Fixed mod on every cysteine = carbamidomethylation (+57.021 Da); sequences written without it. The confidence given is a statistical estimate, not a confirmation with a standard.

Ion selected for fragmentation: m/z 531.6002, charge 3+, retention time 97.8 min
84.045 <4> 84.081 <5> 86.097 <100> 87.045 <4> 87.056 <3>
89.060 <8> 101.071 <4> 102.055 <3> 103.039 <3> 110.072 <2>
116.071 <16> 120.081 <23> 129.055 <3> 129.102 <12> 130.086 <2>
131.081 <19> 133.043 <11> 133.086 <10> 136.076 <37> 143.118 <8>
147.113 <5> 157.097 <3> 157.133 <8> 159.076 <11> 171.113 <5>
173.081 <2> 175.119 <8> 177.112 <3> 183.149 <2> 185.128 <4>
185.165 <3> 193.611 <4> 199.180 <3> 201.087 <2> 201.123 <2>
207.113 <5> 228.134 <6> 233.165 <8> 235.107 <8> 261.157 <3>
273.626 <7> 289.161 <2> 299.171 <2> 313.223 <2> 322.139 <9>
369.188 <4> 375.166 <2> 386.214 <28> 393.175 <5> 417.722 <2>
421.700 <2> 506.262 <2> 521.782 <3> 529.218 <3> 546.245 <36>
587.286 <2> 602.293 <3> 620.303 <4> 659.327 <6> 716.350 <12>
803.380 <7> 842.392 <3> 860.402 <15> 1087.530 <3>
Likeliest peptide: SAYALGGLGSGICPNR (99%)
PTMs: only the fixed ones | Chemical formula: C67H109N21O22S | Calculated monoisotopic mass: 1591.7777 Da | Precursor error: +0.7 ppm | Cleavages seen: 13 of 15 | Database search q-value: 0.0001 | Precursor neutral mass: 1591.779 Da | Residues whose order the peaks leave open: S1-A2
Fragment assignments: 175.12 = y1; 289.16 = y2; 386.21 = y3; 193.61 = y3++; 546.25 = y4; 273.63 = y4++; 659.33 = y5; 716.35 = y6; 803.38 = y7; 860.40 = y8; 1087.53 = y11; 159.08 = b2; 322.14 = b3; 393.18 = b4; 506.26 = b5; 620.30 = b7; 369.19 = y3-NH3; 529.22 = y4-NH3; 842.39 = y8-H2O; 421.70 = y8-H2O++; 375.17 = b4-H2O; 602.29 = b7-H2O; 131.08 = a2; 143.12 = internal-LG-CO; 157.13 = internal-AL-CO; 171.11 = internal-LG; 185.13 = internal-AL; 207.11 = internal-AY-CO; 228.13 = internal-LGG; 235.11 = internal-AY; 299.17 = internal-ALGG; 86.10 = imm(L/I); 87.06 = imm(N); 133.04 = imm(C(cam)); 136.08 = imm(Y)

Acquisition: Sampled organism(s): Homo sapiens. Liver homogenised in RIPA buffer; soluble supernatant and insoluble pellet (re-extracted in RIPA) fractions; eFASP trypsin digestion; LC-MS/MS on Q Exactive Plus; MaxQuant label-free quantification. Experimental condition: material: liver tissue; extract: insoluble fraction (RIPA pellet re-extraction). Proteins were cut into peptides with trypsin. Instrument and fragmentation method: Q Exactive Plus, HCD.